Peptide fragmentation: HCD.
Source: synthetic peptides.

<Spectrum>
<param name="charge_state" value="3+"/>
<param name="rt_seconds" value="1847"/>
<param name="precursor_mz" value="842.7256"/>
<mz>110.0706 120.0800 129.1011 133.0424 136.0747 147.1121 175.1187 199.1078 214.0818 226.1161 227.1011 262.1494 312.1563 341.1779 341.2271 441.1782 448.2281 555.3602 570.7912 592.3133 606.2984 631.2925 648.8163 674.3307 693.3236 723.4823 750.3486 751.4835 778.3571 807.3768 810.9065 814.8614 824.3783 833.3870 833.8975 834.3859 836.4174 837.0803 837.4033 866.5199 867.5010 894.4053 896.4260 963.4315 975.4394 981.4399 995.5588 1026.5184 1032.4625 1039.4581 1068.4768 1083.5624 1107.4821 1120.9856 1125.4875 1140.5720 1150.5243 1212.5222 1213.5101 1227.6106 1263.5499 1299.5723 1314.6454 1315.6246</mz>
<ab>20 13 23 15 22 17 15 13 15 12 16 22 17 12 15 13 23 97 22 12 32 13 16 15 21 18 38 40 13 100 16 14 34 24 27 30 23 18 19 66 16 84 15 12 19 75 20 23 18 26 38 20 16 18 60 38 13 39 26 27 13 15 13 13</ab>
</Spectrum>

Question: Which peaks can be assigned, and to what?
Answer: 175.1187 (y1), 262.1494 (y2), 448.2281 (y3), 606.2984 (y5), 693.3236 (y6), 750.3486 (y7), 807.3768 (y8), 894.4053 (y9), 981.4399 (y10), 1068.4768 (y11), 1125.4875 (y12), 1212.5222 (y13), 1299.5723 (y14), 341.2271 (b3), 555.3602 (b5), 751.4835 (b7), 866.5199 (b8), 1083.5624 (b10), 1140.5720 (b11), 570.7912 (b11^2+), 1227.6106 (b12), 1314.6454 (b13), 963.4315 (y10-18), 1107.4821 (y12-18), 648.8163 (b13-18^2+), 723.4823 (a7), 199.1078 (int. TP), 312.1563 (int. PVD), 133.0424 (C(cam) immonium)

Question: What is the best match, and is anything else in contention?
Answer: AIRLTPVDC(cam)GGSSSGSSSGGSGTWSR - very strong

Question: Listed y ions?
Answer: y1, y2, y3, y5, y6, y7, y8, y9, y10, y11, y12, y13 and y14.

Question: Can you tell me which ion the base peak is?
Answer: m/z 807.3768, ion y8, the last 8 residues (GGSGTWSR), charge 1+.

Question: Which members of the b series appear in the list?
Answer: b3, b5, b7, b8, b10, b11, b12 and b13.

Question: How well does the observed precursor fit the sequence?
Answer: That is an error of -0.6 ppm, since the calculated m/z is 842.7261.